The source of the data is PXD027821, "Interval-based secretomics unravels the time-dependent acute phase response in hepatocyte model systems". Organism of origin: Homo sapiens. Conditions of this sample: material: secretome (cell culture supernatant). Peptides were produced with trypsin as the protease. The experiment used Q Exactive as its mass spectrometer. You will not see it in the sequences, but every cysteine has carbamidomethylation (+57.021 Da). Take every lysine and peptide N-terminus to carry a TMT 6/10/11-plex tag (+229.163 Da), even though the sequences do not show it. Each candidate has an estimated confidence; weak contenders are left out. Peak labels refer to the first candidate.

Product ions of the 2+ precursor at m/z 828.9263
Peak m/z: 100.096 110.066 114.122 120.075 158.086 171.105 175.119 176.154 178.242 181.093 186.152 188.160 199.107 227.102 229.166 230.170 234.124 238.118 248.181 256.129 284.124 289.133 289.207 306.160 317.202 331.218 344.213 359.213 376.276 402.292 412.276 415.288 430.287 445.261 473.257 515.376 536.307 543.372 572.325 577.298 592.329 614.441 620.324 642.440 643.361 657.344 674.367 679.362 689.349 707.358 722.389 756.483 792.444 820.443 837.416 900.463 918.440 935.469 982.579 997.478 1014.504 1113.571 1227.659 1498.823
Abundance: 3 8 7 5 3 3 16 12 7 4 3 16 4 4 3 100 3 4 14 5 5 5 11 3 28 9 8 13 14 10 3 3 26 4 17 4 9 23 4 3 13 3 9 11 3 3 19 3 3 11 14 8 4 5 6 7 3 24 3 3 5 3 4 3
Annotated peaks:
* 376.276 = y1
* 536.307 = y2
* 722.389 = y3
* 837.416 = y4
* 359.213 = b1
* 473.257 = b2
* 620.324 = b3
* 707.358 = b4
* 820.443 = b5
* 935.469 = b6
* 689.349 = b4-H2O
* 918.440 = b6-NH3
* 331.218 = a1
* 445.261 = a2
* 592.329 = a3
* 679.362 = a4
* 792.444 = a5
* 230.170 = intact tag
Potential peptides:
* ENFSLDWCK	secure
Modifications: only the fixed ones
Formula: C69[13C]8H115N15[15N]2O21S
Monoisotopic mass: 1655.8383 Da
Matched intensity: 44%
Backbone bonds with an ion: 8 of 8
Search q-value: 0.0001
Neutral mass: 1655.838 Da